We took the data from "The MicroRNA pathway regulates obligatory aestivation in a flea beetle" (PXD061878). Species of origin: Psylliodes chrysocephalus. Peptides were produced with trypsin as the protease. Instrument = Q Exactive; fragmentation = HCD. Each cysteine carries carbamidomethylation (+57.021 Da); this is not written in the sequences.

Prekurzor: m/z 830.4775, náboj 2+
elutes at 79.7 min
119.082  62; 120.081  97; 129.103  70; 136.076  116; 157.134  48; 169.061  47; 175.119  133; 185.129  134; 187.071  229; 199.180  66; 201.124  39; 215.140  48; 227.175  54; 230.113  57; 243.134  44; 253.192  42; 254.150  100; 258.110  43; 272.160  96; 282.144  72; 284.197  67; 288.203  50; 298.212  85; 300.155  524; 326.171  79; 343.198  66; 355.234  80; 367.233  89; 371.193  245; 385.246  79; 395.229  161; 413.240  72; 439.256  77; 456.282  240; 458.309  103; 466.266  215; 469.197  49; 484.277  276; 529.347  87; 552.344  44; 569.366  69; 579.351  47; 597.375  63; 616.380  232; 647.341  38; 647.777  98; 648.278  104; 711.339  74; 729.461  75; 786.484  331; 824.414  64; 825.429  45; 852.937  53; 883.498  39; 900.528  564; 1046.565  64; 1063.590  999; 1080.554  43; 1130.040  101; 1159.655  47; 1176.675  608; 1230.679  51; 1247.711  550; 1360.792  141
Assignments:
  136.076 Y immonium
  157.134 LA-CO internal
  169.061 b2-H2O
  175.119 y1
  185.129 LA internal
  187.071 b2
  199.180 IL-CO internal
  201.124 LS internal
  227.175 IL internal
  272.160 a3
  282.144 b3-H2O
  284.197 GIL internal
  288.203 y2
  298.212 ILA internal
  300.155 b3
  355.234 GILA internal
  385.246 a4
  395.229 b4-H2O
  413.240 b4
  456.282 a5
  458.309 y4
  466.266 b5-H2O
  484.277 b5
  529.347 y5
  579.351 b6-H2O
  616.380 y6
  729.461 y7
  786.484 y8
  883.498 y9-NH3
  900.528 y9
  1046.565 y10-NH3
  1063.590 y10
  1159.655 y11-NH3
  1176.675 y11
  1230.679 y12-NH3
  1247.711 y12
  1360.792 y13
Assignment: EGILALYNGLSAGLLR
Assignment confidence: very high, 99%
Other candidates: none close
Calculated mass: 1658.9356 Da; Error: +2.9 ppm; Explained intensity: 78%; Cleavages seen: 13 of 15; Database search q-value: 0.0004; Protein: Mitochondrial 2-oxoglutarate/malate carrier protein (PSYICH_LOCUS2028, A0A9P0CAR4); Organism: Psylliodes chrysocephalus; Precursor neutral mass: 1658.940 Da; Order not shown by the fragments: E1-G2, G13-L14